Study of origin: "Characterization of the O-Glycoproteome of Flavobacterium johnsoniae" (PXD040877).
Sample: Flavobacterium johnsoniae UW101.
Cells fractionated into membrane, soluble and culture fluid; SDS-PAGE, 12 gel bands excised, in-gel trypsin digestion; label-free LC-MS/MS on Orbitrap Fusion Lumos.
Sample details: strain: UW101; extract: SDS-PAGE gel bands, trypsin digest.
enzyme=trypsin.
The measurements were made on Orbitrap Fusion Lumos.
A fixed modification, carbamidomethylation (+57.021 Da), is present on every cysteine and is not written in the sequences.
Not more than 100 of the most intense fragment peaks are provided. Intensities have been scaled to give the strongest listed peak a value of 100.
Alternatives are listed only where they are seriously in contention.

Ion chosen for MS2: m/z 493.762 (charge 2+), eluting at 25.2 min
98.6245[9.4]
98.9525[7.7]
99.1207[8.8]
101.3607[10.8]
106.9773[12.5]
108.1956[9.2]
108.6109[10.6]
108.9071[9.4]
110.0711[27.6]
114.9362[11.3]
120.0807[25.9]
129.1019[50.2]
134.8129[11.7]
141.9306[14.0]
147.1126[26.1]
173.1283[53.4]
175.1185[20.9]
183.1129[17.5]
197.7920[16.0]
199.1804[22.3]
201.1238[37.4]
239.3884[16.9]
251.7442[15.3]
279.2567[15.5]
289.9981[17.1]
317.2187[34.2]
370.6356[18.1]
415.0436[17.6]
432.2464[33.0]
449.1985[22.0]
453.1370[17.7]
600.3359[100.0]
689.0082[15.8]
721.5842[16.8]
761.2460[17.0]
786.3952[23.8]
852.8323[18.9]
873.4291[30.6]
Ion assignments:
129.1019 → y1-H2O
147.1126 → y1
173.1283 → a2
183.1129 → b2-H2O
201.1238 → b2
317.2187 → y3
432.2464 → y4
600.3359 → y6
786.3952 → y8
873.4291 → y9
Proposed sequence: LSADPADLGK
Est. probability: 0.99
Mods: none
Cleavages seen: 6 of 9
Organism: Flavobacterium johnsoniae
Measured neutral mass: 985.509 Da
Stretches of unproven order: A3-D4, P5-A6, L8-G9